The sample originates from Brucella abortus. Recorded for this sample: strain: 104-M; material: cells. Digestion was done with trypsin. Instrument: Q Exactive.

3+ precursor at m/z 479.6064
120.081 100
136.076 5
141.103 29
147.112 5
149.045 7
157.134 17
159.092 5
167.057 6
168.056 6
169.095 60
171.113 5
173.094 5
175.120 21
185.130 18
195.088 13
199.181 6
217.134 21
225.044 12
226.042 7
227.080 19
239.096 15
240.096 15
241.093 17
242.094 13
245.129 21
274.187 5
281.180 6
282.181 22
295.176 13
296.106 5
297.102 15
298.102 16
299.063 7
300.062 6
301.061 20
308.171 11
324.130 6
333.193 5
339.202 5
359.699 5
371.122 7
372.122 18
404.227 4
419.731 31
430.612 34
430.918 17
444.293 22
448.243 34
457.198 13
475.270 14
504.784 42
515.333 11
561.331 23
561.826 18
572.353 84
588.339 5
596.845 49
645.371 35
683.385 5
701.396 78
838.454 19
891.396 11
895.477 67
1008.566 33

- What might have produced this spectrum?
  * FPAILGHEGAGIVR | near certain

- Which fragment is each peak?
  immonium F at 120.081; int. AI-CO at 157.134; int. LG at 171.113; y1 at 175.120; int. AI at 185.130; int. GH at 195.088; a2 at 217.134; b2 at 245.129; y2 at 274.187; int. PAI at 282.181; int. LGH at 308.171; int. GHE at 324.130; y8^2 at 419.731; y4 at 444.293; y9^2 at 448.243; y10^2 at 504.784; y5 at 515.333; y11^2 at 561.331; y6 at 572.353; y12^2 at 596.845; y13^2 at 645.371; y7-H2O at 683.385; y7 at 701.396; y8 at 838.454; y9 at 895.477; y10 at 1008.566